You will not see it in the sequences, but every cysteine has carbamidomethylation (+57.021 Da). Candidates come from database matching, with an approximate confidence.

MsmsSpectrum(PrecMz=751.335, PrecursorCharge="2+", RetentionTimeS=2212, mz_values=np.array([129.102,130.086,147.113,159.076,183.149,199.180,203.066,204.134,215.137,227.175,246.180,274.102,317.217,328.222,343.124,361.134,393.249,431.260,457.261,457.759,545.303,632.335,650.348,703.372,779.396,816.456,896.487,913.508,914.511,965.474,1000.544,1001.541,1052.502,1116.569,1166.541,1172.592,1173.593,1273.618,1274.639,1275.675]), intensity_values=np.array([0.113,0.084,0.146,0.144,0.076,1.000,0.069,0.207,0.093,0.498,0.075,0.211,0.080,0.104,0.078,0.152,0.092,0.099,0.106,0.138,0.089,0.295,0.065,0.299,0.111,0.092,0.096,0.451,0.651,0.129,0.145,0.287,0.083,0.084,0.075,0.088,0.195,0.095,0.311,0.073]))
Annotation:
  129.10 y1-H2O
  130.09 y1-NH3
  147.11 y1
  246.18 y2
  393.25 y3
  632.34 y6-H2O
  650.35 y6
  779.40 y7
  965.47 y8
  1052.50 y9
  1166.54 y10
Interpretation: TSM[Oxidation]NSWEDAAFVK, probability 99%
Theoretical neutral mass: 1500.6555 Da; Bonds covered: 8 of 12; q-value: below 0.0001; Neutral mass: 1500.655 Da; Order not fixed by the main ion series: T1-M3, D8-A10

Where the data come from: The protease here was trypsin. Acquired on Q Exactive with HCD.